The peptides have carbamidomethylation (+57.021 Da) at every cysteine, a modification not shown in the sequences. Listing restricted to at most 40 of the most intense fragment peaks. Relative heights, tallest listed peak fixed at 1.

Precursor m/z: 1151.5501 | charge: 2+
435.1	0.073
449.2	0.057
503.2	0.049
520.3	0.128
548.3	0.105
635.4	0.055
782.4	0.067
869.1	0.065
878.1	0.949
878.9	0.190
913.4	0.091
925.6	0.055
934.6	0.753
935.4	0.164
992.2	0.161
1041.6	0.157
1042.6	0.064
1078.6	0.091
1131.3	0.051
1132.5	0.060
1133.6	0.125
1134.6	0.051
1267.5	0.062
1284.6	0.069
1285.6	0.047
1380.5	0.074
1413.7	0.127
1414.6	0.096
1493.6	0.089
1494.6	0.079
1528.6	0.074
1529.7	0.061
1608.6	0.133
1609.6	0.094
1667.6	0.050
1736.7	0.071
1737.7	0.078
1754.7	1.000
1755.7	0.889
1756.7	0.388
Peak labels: b4 (435.1); a5 (520.3); b5 (548.3); y5 (635.4); y6 (782.4); y14 2+ (878.1); y7 (913.4); y15-H2O 2+ (925.6); y15 2+ (934.6); y16 2+ (992.2); y8 (1041.6); y8 13C (1042.6); b18 2+ (1078.6); b10 (1132.5); y10-NH3 (1267.5); y10 (1284.6); y10 13C (1285.6); y11 (1413.7); y11 13C (1414.6); y12 (1528.6); y12 13C (1529.7); b14 (1667.6); y14-H2O (1736.7); y14 (1754.7); y14 13C (1755.7)
Best candidate: YGVDIPEDENEKMFFLIDK
P(correct): 99%
Mods: none; Calculated mass: 2301.0875 Da; Mass error: -0.8 ppm; Explained intensity: 76%; Backbone bonds with an ion: 12 of 18; Neutral mass: 2301.086 Da

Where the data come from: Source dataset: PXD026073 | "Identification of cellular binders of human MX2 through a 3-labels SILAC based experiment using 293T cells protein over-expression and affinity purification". Sample source (organism): Homo sapiens. Digestion of the proteins employed trypsin. Spectra were acquired on LTQ Orbitrap Velos. The fragment scans are low resolution (about ±0.5 m/z).